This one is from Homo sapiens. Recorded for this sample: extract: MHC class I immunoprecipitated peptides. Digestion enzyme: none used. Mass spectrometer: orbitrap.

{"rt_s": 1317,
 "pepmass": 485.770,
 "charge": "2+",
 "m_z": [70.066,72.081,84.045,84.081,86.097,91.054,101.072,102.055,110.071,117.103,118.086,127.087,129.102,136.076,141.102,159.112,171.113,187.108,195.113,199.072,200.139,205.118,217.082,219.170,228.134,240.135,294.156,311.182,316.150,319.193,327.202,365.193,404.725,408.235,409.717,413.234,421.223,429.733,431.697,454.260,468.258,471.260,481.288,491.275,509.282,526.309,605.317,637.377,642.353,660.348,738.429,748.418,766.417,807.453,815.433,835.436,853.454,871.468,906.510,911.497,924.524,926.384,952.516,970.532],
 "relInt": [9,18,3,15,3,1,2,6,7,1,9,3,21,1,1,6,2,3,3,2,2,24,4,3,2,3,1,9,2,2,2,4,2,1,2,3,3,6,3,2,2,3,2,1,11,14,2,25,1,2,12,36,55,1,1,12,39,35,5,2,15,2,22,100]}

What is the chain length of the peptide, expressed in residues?
The peptide has 9 residues.

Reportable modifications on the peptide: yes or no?
The answer is no.

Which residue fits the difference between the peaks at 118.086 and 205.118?
Peak-to-peak difference 87.032; matches serine (S), residue mass 87.032.

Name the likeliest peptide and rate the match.
GPRPTKESV (prob. 0.99)

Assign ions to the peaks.
* 118.086 = y1
* 205.118 = y2
* 311.182 = b3
* 408.235 = b4
* 509.282 = b5
* 637.377 = b6
* 319.193 = b6++
* 766.417 = b7
* 853.454 = b8
* 187.108 = y2-H2O
* 316.150 = y3-H2O
* 294.156 = b3-NH3
* 491.275 = b5-H2O
* 835.436 = b8-H2O
* 127.087 = a2
* 481.288 = a5
* 738.429 = a7
* 970.532 = precursor
* 199.072 = int ES-H2O
* 217.082 = int ES
* 327.202 = int PTK
* 70.066 = imm P
* 72.081 = imm V
* 84.045 = imm E-H2O
* 84.081 = imm K-NH3
* 102.055 = imm E

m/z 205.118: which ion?
m/z 205.118, ion y2, the last 2 residues (SV), charge 1+.